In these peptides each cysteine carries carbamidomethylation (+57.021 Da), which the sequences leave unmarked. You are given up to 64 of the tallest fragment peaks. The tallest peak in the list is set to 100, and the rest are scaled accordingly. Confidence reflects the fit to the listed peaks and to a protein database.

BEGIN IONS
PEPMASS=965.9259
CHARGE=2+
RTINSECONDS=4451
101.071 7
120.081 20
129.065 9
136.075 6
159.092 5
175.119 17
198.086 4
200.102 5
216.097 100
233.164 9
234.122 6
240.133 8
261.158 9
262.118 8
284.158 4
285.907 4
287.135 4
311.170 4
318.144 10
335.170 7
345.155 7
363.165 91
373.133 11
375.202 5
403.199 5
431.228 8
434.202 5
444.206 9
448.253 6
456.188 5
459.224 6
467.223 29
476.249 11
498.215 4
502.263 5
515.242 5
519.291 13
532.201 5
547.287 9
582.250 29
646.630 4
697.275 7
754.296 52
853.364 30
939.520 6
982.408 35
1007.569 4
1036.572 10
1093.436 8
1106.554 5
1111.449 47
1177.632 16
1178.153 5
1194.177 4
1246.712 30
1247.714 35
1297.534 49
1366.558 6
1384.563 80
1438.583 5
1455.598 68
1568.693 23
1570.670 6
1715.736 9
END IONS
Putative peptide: TNFLASWEEVGDDYER [99%]
Formula: C85H119N21O31; Calculated mass: 1929.8381 Da; Error: -0.4 ppm; Explained intensity: 78%; Bond coverage: 13 of 15; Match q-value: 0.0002; Order not shown by the fragments: T1-N2, Y14-E15
What each peak is: 120.081 -> imm. F | 136.075 -> imm. Y | 159.092 -> imm. W | 175.119 -> y1 | 198.086 -> b2-18 | 216.097 -> b2 | 233.164 -> int(FL-28) | 234.122 -> int(NF-28) | 261.158 -> int(FL) | 262.118 -> int(NF) | 287.135 -> y2-17 | 335.170 -> a3 | 345.155 -> b3-18 | 363.165 -> b3 | 375.202 -> int(NFL) | 448.253 -> a4 | 459.224 -> b4-17 | 467.223 -> y3 | 476.249 -> b4 | 519.291 -> a5 | 532.201 -> int(SWEE) | 547.287 -> b5 | 582.250 -> y4 | 697.275 -> y5 | 754.296 -> y6 | 853.364 -> y7 | 982.408 -> y8 | 1093.436 -> y9-18 | 1111.449 -> y9 | 1297.534 -> y10 | 1366.558 -> y11-18 | 1384.563 -> y11 | 1438.583 -> y12-17 | 1455.598 -> y12 | 1568.693 -> y13 | 1715.736 -> y14
Apparently also in the isolation window: AGEDVAPAAITPSMSHIPLPPSELPLAGR, 3+, precursor 965.51. Ions: 129.065 -> b2 | 373.133 -> b4 | 939.520 -> y9 | 1036.572 -> y10 | 1246.712 -> y12

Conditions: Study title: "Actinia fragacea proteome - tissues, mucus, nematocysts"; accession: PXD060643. Sample origin: Actinia fragacea. The sample: material: nematocysts; extract: SDT buffer protein extract, trypsin digest. Proteolysis: trypsin. MS/MS acquired on Q Exactive HF.